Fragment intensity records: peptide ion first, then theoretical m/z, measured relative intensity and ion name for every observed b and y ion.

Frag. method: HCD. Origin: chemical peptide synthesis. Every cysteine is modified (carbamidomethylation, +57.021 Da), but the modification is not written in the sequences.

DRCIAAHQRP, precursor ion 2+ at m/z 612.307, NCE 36
116.071 21 y1+
272.135 9 b2+
272.172 9 y2+
400.230 12 y3+
412.695 7 b7++
476.725 17 b8++
537.289 13 y4+
554.793 100 y9++
608.326 12 y5+
679.363 21 y6+
687.324 18 b6+
792.448 20 y7+
824.383 14 b7+
952.478 20 y8+

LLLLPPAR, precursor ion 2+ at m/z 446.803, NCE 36
175.119 44 y1+
227.175 97 b2+
343.209 19 y3+
440.262 100 y4+
553.346 38 y5+
666.430 62 y6+

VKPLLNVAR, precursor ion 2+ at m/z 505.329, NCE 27
175.119 1 y1+
228.171 16 b2+
246.156 1 y2+
345.224 1 y3+
391.748 46 y7++
455.795 7 y8++
459.267 3 y4+
551.392 1 b5+
572.352 7 y5+
685.436 3 y6+
782.488 100 y7+
910.583 1 y8+

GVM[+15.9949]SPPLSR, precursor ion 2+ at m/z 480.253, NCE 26
157.097 19 b2+
175.119 2 y1+
262.151 3 y2+
285.174 20 y5++
304.133 37 b3+
328.690 1 y6++
375.235 1 y3+
391.165 11 b4+
402.208 64 y7++
451.742 3 y8++
472.288 15 y4+
488.217 1 b5+
569.341 100 y5+
656.373 94 y6+
698.354 1 b7+
785.386 5 b8+
803.408 35 y7+

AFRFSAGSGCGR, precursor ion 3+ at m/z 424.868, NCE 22
175.119 3 y1+
196.589 6 y3++
219.113 5 b2+
225.100 14 y4++
232.140 17 y2+
268.616 36 y5++
297.127 18 y6++
305.161 9 b5++
332.645 2 y7++
340.679 10 b6++
369.190 8 b7++
375.214 6 b3+
392.171 33 y3+
412.706 8 b8++
441.217 4 b9++
449.193 100 y4+
522.282 6 b4+
527.746 30 y10++
536.225 48 y5+
593.246 82 y6+
601.280 24 y11++
609.314 38 b5+
664.283 11 y7+
680.352 51 b6+
737.373 37 b7+
751.315 1 y8+
824.405 6 b8+
881.426 2 b9+

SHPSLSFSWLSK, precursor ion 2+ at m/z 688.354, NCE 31
147.113 3 y1+
225.098 100 b2+
234.145 8 y2+
322.151 2 b3+
347.229 4 y3+
409.183 1 b4+
522.267 1 b5+
533.308 4 y4+
576.308 7 y10++
609.299 1 b6+
620.340 6 y5+
644.838 2 y11++
756.367 1 b7+
767.409 4 y6+
843.400 2 b8+
854.441 6 y7+
967.525 4 y8+
1029.479 2 b9+
1054.557 6 y9+
1142.563 1 b10+
1151.609 57 y10+
1229.595 1 b11+

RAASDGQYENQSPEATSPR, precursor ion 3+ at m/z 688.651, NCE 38
175.119 4 y1+
228.146 2 b2+
272.172 10 y2+
279.635 2 b6++
299.183 6 b3+
343.664 2 b7++
359.204 11 y3+
379.196 15 y7++
386.215 5 b4+
422.712 2 y8++
425.196 3 b8++
460.251 12 y4+
489.717 1 b9++
501.242 34 b5+
531.289 36 y5+
546.739 1 b10++
558.263 13 b6+
610.768 6 b11++
660.331 21 y6+
686.322 72 b7+
757.384 100 y7+
844.416 43 y8+
849.385 25 b8+
972.474 8 y9+
978.428 25 b9+
1086.517 11 y10+
1092.470 9 b10+
1215.560 3 y11+
1220.529 2 b11+
1307.561 3 b12+
1378.623 1 y12+

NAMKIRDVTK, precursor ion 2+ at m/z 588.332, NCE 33
147.113 69 y1+
186.087 68 b2+
248.160 41 y2+
317.128 35 b3+
347.229 31 y3+
415.221 25 b7++
430.272 12 y7++
495.792 57 y8++
531.310 44 y9++
618.357 29 y5+
714.408 12 b6+
731.441 83 y6+
829.435 37 b7+
859.536 100 y7+
928.503 23 b8+
990.576 70 y8+
1029.551 17 b9+